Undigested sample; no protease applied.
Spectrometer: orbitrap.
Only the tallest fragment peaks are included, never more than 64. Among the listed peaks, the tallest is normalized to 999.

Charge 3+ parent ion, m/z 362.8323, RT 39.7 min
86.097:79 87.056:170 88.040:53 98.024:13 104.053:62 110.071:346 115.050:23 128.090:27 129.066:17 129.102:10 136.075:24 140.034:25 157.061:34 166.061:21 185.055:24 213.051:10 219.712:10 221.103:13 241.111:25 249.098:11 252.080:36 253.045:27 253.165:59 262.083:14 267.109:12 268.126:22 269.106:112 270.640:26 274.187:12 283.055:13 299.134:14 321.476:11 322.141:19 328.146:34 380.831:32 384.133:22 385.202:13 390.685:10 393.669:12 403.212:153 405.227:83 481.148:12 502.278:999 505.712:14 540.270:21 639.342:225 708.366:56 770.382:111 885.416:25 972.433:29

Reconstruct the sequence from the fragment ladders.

Precursor (3+) at m/z 362.8323: neutral mass 1085.475 Da.

With water plus a proton (19.018) as the starting point, the y ladder from the C-terminus reads:
y2 274.187: +255.169 = maybe R + V; order not shown
y3 405.227: +131.040 = M
y4 502.278: +97.051 = P
y5 639.342: +137.064 = H
y6 770.382: +131.040 = M
y7 885.416: +115.034 = D
y8 972.433: +87.017 = S
Intact peptide (MH+) less the final y ion: 114.05 = N

Combined: NSDMHPM[gap 255.169]. These steps give only the mass of each gap.

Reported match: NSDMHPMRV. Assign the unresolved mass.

255.169 Da is RV, whose residues add up to 255.170.
Whole peptide: calculated 1085.475 Da, measured 1085.475.

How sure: secure, 99%
Peak annotations:
y2: 274.187
y3: 405.227
y4: 502.278
y5: 639.342
y6: 770.382
y7: 885.416
y8: 972.433
b2-NH3: 185.055
a1: 87.056
int(MH-CO): 241.111
int(MH): 269.106
int(DMH): 384.133
int(PMR): 385.202
D immonium: 88.040
M immonium: 104.053
H immonium: 110.071